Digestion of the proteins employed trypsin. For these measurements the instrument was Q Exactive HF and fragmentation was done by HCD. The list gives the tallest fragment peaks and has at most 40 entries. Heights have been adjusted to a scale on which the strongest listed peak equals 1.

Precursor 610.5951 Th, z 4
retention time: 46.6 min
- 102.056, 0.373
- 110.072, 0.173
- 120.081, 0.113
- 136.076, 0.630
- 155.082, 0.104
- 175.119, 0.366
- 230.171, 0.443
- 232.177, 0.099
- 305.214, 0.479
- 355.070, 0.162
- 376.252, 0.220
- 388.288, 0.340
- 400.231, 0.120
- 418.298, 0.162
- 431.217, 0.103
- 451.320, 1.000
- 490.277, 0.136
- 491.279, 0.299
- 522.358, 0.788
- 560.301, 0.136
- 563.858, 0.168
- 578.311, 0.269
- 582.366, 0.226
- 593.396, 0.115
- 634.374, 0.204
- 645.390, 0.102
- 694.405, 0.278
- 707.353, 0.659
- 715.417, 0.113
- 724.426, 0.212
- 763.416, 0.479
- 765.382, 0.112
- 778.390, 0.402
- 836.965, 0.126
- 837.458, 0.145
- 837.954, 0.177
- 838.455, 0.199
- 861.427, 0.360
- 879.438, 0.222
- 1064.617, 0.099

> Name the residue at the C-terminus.
K (lysine).

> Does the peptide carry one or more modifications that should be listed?
Yes, report a TMTpro tag on the N-terminus, deamidation on N2, a TMTpro tag on K11 and a TMTpro tag on K15.

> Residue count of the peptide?
Its length is 15 residues.

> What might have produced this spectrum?
(tmtpro)-AN(deam)SEATLGTYK(tmtpro)GDAK(tmtpro) - 0.99

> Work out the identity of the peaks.
y1 (451.320), y2 (522.358), y4 (694.405), y5 2+ (563.858), y6 2+ (645.390), y8 2+ (724.426), b1 (376.252), b2 (491.279), b3 (578.311), b4 (707.353), b5 (778.390), b6 (879.438), y8-H2O 2+ (715.417), b3-H2O (560.301), b6-H2O (861.427), E immonium (102.056), Y immonium (136.076), tag ion (305.214)

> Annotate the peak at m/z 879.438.
mz=879.438; ion=b6; description=the first 6 residues (ANSEAT), charge 1+

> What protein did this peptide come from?
Fructose-bisphosphate aldolase 8, cytosolic (FBA8, Q9LF98), residues 328 to 342; it is shared, with other genes numbering 3.

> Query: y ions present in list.
y1, y2, y4, y5, y6 and y8.